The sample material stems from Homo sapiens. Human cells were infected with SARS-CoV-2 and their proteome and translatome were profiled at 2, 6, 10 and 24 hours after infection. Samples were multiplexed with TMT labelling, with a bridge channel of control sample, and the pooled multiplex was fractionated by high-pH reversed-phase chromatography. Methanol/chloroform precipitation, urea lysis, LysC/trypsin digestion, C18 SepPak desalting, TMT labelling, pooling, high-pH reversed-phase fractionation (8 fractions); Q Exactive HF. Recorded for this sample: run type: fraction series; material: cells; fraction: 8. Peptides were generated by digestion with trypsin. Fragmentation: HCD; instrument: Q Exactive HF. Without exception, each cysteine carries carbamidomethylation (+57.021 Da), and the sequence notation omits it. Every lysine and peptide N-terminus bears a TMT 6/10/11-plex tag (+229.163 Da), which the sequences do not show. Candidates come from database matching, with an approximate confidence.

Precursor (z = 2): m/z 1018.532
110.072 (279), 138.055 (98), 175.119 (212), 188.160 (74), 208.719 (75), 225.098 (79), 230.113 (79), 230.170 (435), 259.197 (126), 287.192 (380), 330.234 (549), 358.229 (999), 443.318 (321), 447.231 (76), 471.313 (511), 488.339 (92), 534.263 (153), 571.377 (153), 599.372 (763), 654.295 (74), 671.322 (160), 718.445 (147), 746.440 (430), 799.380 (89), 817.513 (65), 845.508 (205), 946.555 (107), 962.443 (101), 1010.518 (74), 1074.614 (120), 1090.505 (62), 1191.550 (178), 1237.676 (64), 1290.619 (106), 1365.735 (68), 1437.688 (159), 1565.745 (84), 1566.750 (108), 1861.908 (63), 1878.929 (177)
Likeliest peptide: GAIQFVTQYQHSSGQR [99%]
Theoretical neutral mass: 2035.0438 Da | Share of listed intensity explained: 92% | Backbone bonds with an ion: 13 of 15 | Protein's organism: Homo sapiens | Measured neutral mass: 2035.049 Da | Order not fixed by the main ion series: S13-Q15
Identified fragments:
y1	175.119
y4	447.231
y5	534.263
y6	671.322
y7	799.380
y8	962.443
y9	1090.505
y10	1191.550
y11	1290.619
y12	1437.688
y13	1565.745
b1	287.192
b2	358.229
b3	471.313
b4	599.372
b5	746.440
b6	845.508
b7	946.555
b8	1074.614
b9	1237.676
b10	1365.735
y6-NH3	654.295
a1	259.197
a2	330.234
a3	443.318
a4	571.377
a5	718.445
a6	817.513
internal HS	225.098
internal TQ	230.113
imm. H	110.072
whole tag	230.170
y13 isotope	1566.750